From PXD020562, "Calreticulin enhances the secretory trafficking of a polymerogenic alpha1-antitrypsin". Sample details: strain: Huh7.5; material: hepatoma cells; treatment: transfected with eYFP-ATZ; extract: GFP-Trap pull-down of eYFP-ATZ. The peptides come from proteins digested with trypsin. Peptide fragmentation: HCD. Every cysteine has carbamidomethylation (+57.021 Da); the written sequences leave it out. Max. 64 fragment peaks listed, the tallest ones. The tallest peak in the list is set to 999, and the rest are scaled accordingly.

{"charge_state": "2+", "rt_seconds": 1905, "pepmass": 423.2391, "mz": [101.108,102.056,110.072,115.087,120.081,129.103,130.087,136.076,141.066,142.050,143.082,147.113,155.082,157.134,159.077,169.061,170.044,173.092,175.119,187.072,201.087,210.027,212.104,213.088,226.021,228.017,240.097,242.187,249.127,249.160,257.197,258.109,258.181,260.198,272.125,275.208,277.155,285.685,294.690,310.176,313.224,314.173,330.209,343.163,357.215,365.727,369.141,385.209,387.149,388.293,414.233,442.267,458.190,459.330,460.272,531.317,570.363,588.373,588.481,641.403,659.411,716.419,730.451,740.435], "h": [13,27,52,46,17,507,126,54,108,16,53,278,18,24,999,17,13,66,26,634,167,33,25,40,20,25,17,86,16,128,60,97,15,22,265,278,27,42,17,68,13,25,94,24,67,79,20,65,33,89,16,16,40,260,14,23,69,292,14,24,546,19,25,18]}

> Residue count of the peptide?
Number of residues: 8.

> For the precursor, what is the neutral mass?
844.464 Da; that is (m/z − 1.00728) times 2.

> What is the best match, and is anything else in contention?
DAAEAIKK, probability 99%

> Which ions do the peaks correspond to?
147.11 -> y1; 275.21 -> y2; 388.29 -> y3; 459.33 -> y4; 588.37 -> y5; 294.69 -> y5²⁺; 659.41 -> y6; 330.21 -> y6²⁺; 730.45 -> y7; 365.73 -> y7²⁺; 187.07 -> b2; 258.11 -> b3; 387.15 -> b4; 458.19 -> b5; 129.10 -> y1-H2O; 130.09 -> y1-NH3; 257.20 -> y2-H2O; 258.18 -> y2-NH3; 570.36 -> y5-H2O; 285.69 -> y5-H2O²⁺; 641.40 -> y6-H2O; 357.22 -> y7-NH3²⁺; 169.06 -> b2-H2O; 240.10 -> b3-H2O; 369.14 -> b4-H2O; 159.08 -> a2; 414.23 -> prec-H2O²⁺; 115.09 -> int(AA-CO); 143.08 -> int(AA); 173.09 -> int(AE-CO); 201.09 -> int(AE); 242.19 -> int(IK); 272.13 -> int(AAE); 313.22 -> int(AIK); 314.17 -> int(EAI); 343.16 -> int(AAEA); 385.21 -> int(AEAI); 442.27 -> int(EAIK); 101.11 -> imm K; 102.06 -> imm E

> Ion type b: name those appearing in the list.
b2, b3, b4 and b5.

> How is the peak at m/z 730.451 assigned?
m/z 730.451 = y7; the last 7 residues (AAEAIKK), charge 1+.

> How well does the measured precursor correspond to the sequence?
Calculated m/z 423.2400 implies an error of -2.1 ppm.

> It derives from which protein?
Isocitrate dehydrogenase [NADP] cytoplasmic (IDH1, O75874), residues 59 to 66.